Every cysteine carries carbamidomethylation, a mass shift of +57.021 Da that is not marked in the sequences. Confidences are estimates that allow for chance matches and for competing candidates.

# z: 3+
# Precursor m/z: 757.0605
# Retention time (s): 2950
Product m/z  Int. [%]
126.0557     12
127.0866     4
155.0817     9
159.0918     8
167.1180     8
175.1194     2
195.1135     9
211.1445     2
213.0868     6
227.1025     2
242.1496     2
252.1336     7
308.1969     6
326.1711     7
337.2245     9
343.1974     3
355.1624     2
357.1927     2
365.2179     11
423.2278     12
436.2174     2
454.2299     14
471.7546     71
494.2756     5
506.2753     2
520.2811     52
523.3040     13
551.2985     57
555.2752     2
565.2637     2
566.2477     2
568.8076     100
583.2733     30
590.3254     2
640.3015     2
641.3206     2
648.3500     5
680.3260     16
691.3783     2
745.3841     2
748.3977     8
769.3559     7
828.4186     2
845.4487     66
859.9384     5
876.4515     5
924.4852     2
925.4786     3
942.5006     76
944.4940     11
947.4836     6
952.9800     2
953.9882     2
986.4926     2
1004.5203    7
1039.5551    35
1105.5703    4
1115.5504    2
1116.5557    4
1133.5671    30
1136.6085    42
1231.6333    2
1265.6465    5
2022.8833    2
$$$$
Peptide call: GPPLWPDLQEPPPPGTSSQIR (0.99)
Modified residues: none
Formula: C103H157N27O31
Calculated mass: 2268.1539 Da
Bond coverage: 14 of 20
Neutral mass: 2268.160 Da
Order not shown by the fragments: G1-P2, D7-Q9, S17-I20
Peak identities: 175.1194 = y1, 590.3254 = y5, 691.3783 = y6, 748.3977 = y7, 845.4487 = y8, 423.2278 = y8++, 942.5006 = y9, 471.7546 = y9++, 1039.5551 = y10, 520.2811 = y10++, 1136.6085 = y11, 568.8076 = y11++, 1265.6465 = y12, 859.9384 = y16++, 952.9800 = y17++, 155.0817 = b2, 252.1336 = b3, 365.2179 = b4, 551.2985 = b5, 648.3500 = b6, 1004.5203 = b9, 1133.5671 = b10, 828.4186 = y8-NH3, 924.4852 = y9-H2O, 925.4786 = y9-NH3, 745.3841 = y14-NH3++, 1115.5504 = b10-H2O, 127.0866 = a2, 337.2245 = a4, 523.3040 = a5, 1105.5703 = a10, 167.1180 = internal-PP-CO, 195.1135 = internal-PP, 211.1445 = internal-PL, 213.0868 = internal-PD, 227.1025 = internal-EP, 242.1496 = internal-LQ, 308.1969 = internal-PPL, 326.1711 = internal-PDL, 355.1624 = internal-QEP, 454.2299 = internal-PDLQ, 494.2756 = internal-PPLW, 583.2733 = internal-PDLQE, 680.3260 = internal-PDLQEP, 159.0918 = W immonium

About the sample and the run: Derived from Homo sapiens. Proteins were cut into peptides with trypsin. Fragmentation used: HCD.